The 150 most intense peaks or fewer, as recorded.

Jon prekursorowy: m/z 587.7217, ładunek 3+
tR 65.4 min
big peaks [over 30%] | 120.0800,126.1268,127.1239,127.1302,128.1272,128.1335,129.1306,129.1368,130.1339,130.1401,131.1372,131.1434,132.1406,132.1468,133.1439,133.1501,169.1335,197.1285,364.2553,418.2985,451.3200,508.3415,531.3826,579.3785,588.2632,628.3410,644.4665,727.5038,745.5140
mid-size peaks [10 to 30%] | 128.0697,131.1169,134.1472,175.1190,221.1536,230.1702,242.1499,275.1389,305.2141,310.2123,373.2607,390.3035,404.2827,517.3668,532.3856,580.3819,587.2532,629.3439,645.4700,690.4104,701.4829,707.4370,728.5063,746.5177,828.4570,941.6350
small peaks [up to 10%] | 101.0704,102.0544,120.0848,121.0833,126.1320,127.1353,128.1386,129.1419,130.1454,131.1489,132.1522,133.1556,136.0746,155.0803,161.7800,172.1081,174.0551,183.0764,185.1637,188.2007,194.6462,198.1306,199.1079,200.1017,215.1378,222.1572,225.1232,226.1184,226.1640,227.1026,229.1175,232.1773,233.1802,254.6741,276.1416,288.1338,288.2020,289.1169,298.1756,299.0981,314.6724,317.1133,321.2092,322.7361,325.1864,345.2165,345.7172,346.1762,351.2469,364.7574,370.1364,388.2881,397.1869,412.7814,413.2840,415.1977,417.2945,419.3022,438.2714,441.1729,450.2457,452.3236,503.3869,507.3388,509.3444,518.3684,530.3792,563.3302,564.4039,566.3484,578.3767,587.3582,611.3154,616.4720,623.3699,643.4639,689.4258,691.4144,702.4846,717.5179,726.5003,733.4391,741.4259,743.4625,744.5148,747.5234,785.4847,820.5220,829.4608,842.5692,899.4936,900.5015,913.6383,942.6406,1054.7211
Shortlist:
1. [TMTpro]-LLITPVLQAGK[TMTpro] 0.99
Modified residues: a TMTpro tag on the N-terminus and a TMTpro tag on K11
Chemical formula: C70[13C]14H147N15[15N]4O20
Calculated monoisotopic mass: 1760.1421 Da
Mass error: +0.7 ppm
Explained intensity: 72%
Cleavages seen: 10 of 10
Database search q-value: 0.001
Protein match: Lysosomal alpha-glucosidase (GAA, P10253)
Position in protein: 750-760
Neutral mass: 1760.143 Da
Cleavage: one end was not made by the enzyme
Peak assignments: b2 at 531.3826 | y2 at 508.3415 | b4 at 745.5140 | b3 at 644.4665 | y3 at 579.3785 | b1 at 418.2985 | b4-H2O at 727.5038 | tag reporter at 127.1302 | tag reporter at 128.1335 | tag reporter at 132.1468 | tag reporter at 128.1272 | tag reporter at 130.1339 | tag reporter at 131.1434 | tag reporter at 131.1372 | tag reporter at 129.1368 | tag reporter at 130.1401 | internal PV-CO at 169.1335 | tag reporter at 132.1406 | internal PV at 197.1285 | tag reporter at 126.1268 | tag reporter at 133.1439 | tag reporter at 129.1306 | tag reporter at 133.1501 | tag reporter at 127.1239 | y1 at 451.3200 | tag reporter at 134.1472 | b4 M+1 at 746.5177 | b6 at 941.6350 | intact tag at 305.2141 | y4-NH3 at 690.4104 | y4 at 707.4370 | b2 M+1 at 532.3856 | b4-H2O M+1 at 728.5063 | internal LQ at 242.1499 | b3 M+1 at 645.4700 | internal PVL at 310.2123 | a1 at 390.3035 | y3 M+1 at 580.3819 | b6 M+1 at 942.6406 | y2 M+1 at 509.3444 | imm(Q) at 101.0704 | internal TP at 199.1079 | y5 at 820.5220 | a3 at 616.4720 | y2²⁺ at 254.6741 | tag reporter at 127.1353 | tag reporter at 128.1386 | y1 M+1 at 452.3236 | y1²⁺ at 226.1640 | internal TPV at 298.1756 | tag reporter at 132.1522 | a2 at 503.3869 | a6 at 913.6383 | tag reporter at 131.1489 | tag reporter at 129.1419 | internal PVLQ at 438.2714 | b1 M+1 at 419.3022 | tag reporter at 130.1454 | a4 at 717.5179 | tag reporter at 126.1320 | tag reporter at 133.1556 | y4-H2O at 689.4258 | internal QA-CO at 172.1081 | y4-NH3 M+1 at 691.4144 | b7 at 1054.7211 | internal PV M+1 at 198.1306 | b5 at 842.5692 | internal IT at 215.1378 | internal QA at 200.1017 | b4 M+2 at 747.5234

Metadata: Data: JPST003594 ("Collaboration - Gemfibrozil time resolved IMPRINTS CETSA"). The sample was taken from Homo sapiens. Recorded for this sample: strain: PC3; fraction: 5. Digestion protease: trypsin. The instrument in this experiment was Q Exactive; ions were fragmented by HCD.